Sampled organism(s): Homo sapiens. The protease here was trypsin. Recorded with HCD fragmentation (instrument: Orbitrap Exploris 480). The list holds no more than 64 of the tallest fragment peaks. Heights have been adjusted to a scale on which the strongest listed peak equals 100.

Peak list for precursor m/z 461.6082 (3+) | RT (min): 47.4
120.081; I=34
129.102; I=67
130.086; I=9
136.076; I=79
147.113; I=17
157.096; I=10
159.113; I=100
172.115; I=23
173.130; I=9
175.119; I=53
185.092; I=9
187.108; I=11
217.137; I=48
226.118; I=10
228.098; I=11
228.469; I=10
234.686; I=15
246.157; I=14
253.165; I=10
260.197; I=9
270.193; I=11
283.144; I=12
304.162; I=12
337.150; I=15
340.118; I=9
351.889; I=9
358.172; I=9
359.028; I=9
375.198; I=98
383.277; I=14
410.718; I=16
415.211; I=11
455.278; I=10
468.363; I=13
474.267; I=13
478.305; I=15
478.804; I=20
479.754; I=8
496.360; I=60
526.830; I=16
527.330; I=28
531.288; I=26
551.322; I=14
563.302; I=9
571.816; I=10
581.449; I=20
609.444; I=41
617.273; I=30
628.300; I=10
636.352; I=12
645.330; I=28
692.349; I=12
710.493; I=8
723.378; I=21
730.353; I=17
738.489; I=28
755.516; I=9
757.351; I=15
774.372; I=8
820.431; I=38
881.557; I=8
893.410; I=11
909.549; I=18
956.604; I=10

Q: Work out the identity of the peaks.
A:
y3+ 375.198
b4+ 496.360
y1+ 175.119
b5+ 609.444
b6+ 738.489
y6+ 645.330
y5+ 531.288
a5+ 581.449
b8+ 909.549
y7-NH3+ 757.351
b3+ 383.277
a4+ 468.363
y4+ 474.267
y2+ 304.162
b2+ 270.193
b2-NH3+ 253.165
y6-NH3+ 628.300
b8++ 455.278
y3-NH3+ 358.172
y7+ 774.372
a6+ 710.493
a8+ 881.557

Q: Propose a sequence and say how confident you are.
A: IRILIENGVAER 99%

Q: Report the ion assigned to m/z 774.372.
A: m/z 774.372 is labelled y7+, which refers to the last 7 residues (ENGVAER), charge 1+.